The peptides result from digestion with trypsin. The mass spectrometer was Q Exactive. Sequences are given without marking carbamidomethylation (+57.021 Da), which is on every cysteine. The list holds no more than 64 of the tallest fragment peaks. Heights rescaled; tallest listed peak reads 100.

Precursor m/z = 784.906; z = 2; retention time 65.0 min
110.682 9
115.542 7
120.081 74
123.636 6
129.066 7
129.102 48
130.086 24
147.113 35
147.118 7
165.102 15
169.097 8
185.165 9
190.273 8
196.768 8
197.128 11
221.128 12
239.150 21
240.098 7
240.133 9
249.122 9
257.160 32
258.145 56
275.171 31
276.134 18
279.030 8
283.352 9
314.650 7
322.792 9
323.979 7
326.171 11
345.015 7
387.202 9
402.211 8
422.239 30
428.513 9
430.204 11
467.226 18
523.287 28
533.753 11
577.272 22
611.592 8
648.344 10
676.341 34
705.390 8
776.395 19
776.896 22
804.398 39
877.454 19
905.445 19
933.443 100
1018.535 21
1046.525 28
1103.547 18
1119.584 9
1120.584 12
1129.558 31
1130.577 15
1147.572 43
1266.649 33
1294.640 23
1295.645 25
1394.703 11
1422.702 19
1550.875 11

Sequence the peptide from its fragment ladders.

The neutral mass calculated from the precursor m/z 784.906 and charge 2+ is 1567.797 Da.

The y-ion series, read from the C-terminus, with a start of 19.018 (water plus a proton):
y1 147.113: +128.095 = K
y2 275.171: +128.058 = Q
y3 422.239: +147.068 = F
y4 523.287: +101.048 = T
From: last y ion; to: whole peptide (MH+); difference: 1045.52 = a gap of unknown composition

b ions read from the N-terminal end; the starting point is a proton (1.007):
b? 430.204: +429.197 = a gap of unknown composition
b? 577.272: +147.068 = F
b? 676.341: +99.069 = V
b? 804.398: +128.057 = Q
b? 933.443: +129.045 = E
b? 1046.525: +113.082 = L/I
b? 1147.572: +101.047 = T
b? 1294.640: +147.068 = F
b? 1422.702: +128.062 = Q
Subtracting water and the last b ion from MH+: 128.09 = K

That gives <429.197>FVQELTFQK; these steps do not settle the rest. Any L could be I.

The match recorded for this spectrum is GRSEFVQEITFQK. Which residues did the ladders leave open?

429.197: GRSE, 429.197 by calculation
Whole peptide: calculated 1567.799 Da, measured 1567.797.

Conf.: 99%
Assignments: 147.113: y1 +K, 275.171: y2 +Q, 422.239: y3 +F, 523.287: y4 +T, 430.204: b4, 577.272: b5 +F, 676.341: b6 +V, 804.398: b7 +Q, 933.443: b8 +E, 467.226: b8++, 1046.525: b9 +I, 1147.572: b10 +T, 1294.640: b11 +F, 1422.702: b12 +Q, 129.102: y1-H2O, 130.086: y1-NH3, 257.160: y2-H2O, 258.145: y2-NH3, 1129.558: b10-H2O, 402.211: a4, 648.344: a6, 905.445: a8, 1018.535: a9, 1119.584: a10, 1266.649: a11, 1394.703: a12, 776.395: parent-NH3++, 221.128: int. TF-CO, 249.122: int. TF, 276.134: int. FQ, 120.081: imm F, 776.896: parent-NH3++ M+1, 1120.584: a10 M+1, 1295.645: b11 M+1